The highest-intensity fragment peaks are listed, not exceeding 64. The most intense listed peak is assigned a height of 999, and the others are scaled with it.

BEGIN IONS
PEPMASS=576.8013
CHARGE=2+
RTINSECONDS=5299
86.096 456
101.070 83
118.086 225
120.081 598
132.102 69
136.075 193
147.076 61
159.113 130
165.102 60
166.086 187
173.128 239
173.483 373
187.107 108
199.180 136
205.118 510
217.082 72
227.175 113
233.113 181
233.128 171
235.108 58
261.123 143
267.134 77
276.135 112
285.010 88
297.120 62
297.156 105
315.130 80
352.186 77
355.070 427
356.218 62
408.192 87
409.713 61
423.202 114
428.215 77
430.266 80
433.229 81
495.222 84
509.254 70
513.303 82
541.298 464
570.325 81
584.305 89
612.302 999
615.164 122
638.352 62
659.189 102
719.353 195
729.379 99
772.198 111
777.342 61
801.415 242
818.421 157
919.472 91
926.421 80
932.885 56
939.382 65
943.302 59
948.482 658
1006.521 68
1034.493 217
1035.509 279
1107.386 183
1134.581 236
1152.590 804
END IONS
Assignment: ILEGQPYFSV - 0.99
Calculated mass: 1151.5863 Da
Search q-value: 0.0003
Taxon: Homo sapiens
Neutral mass: 1151.588 Da
Residues whose order the peaks leave open: G4-Q5
Peak labels:
118.09  y1
205.12  y2
352.19  y3
612.30  y5
926.42  y8
227.18  b2
356.22  b3
541.30  b5
638.35  b6
801.42  b7
948.48  b8
1035.51  b9
187.11  y2-H2O
199.18  a2
513.30  a5
1152.59  precursor
233.13  internal-PY-CO
235.11  internal-FS
261.12  internal-PY
297.12  internal-EGQ-H2O
315.13  internal-EGQ
408.19  internal-PYF
428.22  internal-LEGQ
495.22  internal-PYFS
86.10  imm. L/I
101.07  imm. Q
120.08  imm. F
136.08  imm. Y

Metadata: The material is from Homo sapiens. Enzyme field: none; sample not digested. The mass spectrometer was Orbitrap Fusion.